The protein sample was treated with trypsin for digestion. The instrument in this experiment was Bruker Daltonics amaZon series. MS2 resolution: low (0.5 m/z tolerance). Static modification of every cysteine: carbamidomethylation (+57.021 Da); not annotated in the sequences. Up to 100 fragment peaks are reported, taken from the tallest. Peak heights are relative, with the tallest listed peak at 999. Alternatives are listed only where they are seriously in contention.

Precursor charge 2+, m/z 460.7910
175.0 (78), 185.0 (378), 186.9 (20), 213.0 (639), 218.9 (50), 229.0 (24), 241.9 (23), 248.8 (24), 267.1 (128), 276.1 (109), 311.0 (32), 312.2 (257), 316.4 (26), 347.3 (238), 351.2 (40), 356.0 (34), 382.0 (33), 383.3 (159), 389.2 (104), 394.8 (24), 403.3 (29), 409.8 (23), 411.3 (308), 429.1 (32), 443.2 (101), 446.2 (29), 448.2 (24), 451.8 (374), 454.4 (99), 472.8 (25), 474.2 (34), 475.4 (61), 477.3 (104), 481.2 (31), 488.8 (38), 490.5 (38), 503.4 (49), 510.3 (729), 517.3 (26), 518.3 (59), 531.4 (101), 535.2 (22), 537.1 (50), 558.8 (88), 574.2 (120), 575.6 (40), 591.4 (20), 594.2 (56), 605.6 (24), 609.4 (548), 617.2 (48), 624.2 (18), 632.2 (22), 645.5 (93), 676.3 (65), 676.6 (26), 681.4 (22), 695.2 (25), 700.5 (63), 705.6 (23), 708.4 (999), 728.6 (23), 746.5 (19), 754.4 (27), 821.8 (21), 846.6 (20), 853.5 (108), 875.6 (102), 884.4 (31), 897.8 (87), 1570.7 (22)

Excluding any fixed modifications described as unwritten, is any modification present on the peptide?
No modification to report.

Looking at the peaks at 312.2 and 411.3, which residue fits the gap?
The gap equals 99.1 and corresponds to valine (V), which has a residue mass of 99.1.

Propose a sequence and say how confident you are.
#1 VLVVYATR	99%

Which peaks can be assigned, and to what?
175.0 y1
276.1 y2
347.3 y3
510.3 y4
609.4 y5
708.4 y6
213.0 b2
312.2 b3
411.3 b4
574.2 b5
645.5 b6
746.5 b7
591.4 y5-H2O
728.6 b7-H2O
185.0 a2
383.3 a4
451.8 parent-H2O^2

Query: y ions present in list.
y1, y2, y3, y4, y5 and y6.

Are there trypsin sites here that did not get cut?
None.